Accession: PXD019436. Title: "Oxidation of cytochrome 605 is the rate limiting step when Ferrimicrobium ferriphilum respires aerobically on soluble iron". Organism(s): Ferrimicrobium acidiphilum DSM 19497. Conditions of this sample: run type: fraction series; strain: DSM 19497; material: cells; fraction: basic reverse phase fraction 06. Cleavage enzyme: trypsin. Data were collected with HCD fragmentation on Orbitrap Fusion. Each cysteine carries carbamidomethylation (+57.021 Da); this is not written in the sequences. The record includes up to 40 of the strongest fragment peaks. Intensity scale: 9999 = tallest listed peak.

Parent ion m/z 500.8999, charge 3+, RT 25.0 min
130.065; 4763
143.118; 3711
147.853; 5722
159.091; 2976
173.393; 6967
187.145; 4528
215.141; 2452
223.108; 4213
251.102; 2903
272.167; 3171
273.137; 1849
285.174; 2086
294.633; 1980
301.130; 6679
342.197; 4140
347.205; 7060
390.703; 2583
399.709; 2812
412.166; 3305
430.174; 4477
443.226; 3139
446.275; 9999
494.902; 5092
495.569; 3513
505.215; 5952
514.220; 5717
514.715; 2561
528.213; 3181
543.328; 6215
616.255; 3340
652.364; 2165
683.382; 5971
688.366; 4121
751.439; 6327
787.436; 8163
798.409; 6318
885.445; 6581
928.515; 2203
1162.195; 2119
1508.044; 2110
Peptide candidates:
#1 HYEWSN(-nh3)GTPVTAR 0.75
#2 something unlisted 0.25
Measured neutral mass: 1499.678 Da
Peak identities: imm(W) (159.09), y5^2+ (272.17), a2 (273.14), b2 (301.13), y7-18^2+ (342.20), y3 (347.21), y8-18^2+ (390.70), y8^2+ (399.71), b3-18 (412.17), b3 (430.17), y9^2+ (443.23), y4 (446.28), precursor-18^3+ (494.90), b9^2+ (528.21), y5 (543.33), b4 (616.26), y7-18 (683.38), y8 (798.41), y9 (885.45)